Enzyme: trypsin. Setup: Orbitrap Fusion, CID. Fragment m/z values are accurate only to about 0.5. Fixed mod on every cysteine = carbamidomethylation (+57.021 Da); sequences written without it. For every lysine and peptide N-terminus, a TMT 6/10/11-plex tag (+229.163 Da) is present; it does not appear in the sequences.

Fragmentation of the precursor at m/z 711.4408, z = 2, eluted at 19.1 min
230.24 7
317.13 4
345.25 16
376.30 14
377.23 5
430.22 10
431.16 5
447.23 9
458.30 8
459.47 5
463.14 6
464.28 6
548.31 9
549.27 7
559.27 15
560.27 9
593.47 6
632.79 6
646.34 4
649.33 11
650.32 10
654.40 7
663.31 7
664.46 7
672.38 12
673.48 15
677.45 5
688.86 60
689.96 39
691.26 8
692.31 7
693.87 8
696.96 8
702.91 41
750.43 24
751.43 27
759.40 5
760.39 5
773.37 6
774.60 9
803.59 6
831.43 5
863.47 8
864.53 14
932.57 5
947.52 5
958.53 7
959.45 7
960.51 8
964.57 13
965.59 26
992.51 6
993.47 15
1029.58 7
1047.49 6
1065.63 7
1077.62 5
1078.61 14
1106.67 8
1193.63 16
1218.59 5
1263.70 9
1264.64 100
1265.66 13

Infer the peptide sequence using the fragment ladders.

Taking the precursor at m/z 711.4408 with its charge of 2+, we get a neutral mass of 1420.867 Da.

For the y series, read from the C-terminus and start from water plus a proton (19.018):
y1 376.30: +357.28 = K(+229.16)
y2 447.23: +70.93 = A
y3 548.31: +101.08 = T
y4 649.33: +101.02 = T
y5 750.43: +101.10 = T
y6 863.47: +113.04 = L/I
y7 964.57: +101.10 = T
y8 1077.62: +113.05 = L/I
Subtract the last y ion from the whole peptide (MH+): 344.25 = D with the terminal +229.16

Take a proton (1.007) as the start and read the b series from the N-terminus:
b1 345.25: +344.24 = D with the terminal +229.16
b2 458.30: +113.05 = L/I
b3 559.27: +100.97 = T
b4 672.38: +113.11 = L/I
b5 773.37: +100.99 = T

The peptide in the match is DITITTTAK, at 1420.854 Da by calculation. The masses do not tell L from I, so that choice is not read from the ladders.

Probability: 99%
Marked peaks:
317.13 a1
345.25 b1
376.30 y1
377.23 y1 13C
430.22 a2 or y2-17
447.23 y2
458.30 b2
548.31 y3
559.27 b3
649.33 y4
654.40 b4-18
672.38 b4
750.43 y5
773.37 b5
863.47 y6
958.53 b7-17
964.57 y7
1029.58 b8-17
1077.62 y8